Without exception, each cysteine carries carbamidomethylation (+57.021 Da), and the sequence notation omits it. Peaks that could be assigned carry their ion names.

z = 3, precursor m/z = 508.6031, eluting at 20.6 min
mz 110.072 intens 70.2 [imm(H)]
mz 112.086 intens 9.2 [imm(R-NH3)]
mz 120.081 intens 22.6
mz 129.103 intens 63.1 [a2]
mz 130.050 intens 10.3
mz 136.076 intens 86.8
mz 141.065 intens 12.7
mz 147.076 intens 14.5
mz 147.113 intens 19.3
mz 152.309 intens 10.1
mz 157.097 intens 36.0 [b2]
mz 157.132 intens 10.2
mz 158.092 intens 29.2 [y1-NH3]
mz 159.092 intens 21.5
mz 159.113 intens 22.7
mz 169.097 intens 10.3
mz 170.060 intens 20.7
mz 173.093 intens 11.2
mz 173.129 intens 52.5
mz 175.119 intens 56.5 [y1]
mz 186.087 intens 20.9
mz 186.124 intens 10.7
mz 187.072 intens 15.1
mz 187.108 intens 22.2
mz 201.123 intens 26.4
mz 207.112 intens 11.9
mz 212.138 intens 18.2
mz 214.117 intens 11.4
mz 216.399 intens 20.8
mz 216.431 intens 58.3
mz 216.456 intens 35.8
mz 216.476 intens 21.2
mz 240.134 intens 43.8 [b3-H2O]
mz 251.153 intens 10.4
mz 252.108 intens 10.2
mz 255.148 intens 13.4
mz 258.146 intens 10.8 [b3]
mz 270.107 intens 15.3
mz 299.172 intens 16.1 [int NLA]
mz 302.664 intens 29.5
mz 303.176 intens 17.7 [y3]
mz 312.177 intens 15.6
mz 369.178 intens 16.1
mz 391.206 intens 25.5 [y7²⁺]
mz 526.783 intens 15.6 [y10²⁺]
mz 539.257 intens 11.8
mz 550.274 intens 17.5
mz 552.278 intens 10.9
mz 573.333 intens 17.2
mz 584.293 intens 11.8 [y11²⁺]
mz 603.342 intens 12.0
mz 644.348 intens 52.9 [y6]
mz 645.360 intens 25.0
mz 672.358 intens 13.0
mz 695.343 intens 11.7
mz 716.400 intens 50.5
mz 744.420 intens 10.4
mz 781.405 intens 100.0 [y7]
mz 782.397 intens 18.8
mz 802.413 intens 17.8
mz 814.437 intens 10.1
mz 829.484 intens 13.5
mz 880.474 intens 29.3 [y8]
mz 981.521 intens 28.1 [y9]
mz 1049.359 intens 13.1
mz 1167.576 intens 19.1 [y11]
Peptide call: VGTVDATVHNNLAGR (confident, 99%)
Mods: none
Error: +1.5 ppm
Share of listed intensity explained: 40%
Backbone bonds with an ion: 10 of 14
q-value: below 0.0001
Protein: protein disulfide-isomerase (EmuJ_001002700, A0A068YG56)
Order taken from the database: V1-G2, N10-L12, A13-G14

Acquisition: Derived from Echinococcus multilocularis. Conditions of this sample: material: metacestode vesicle tissue; method: nanoLC C18, Q Exactive, data-dependent label-free. Protease for the digest: trypsin. Dissociation method: HCD.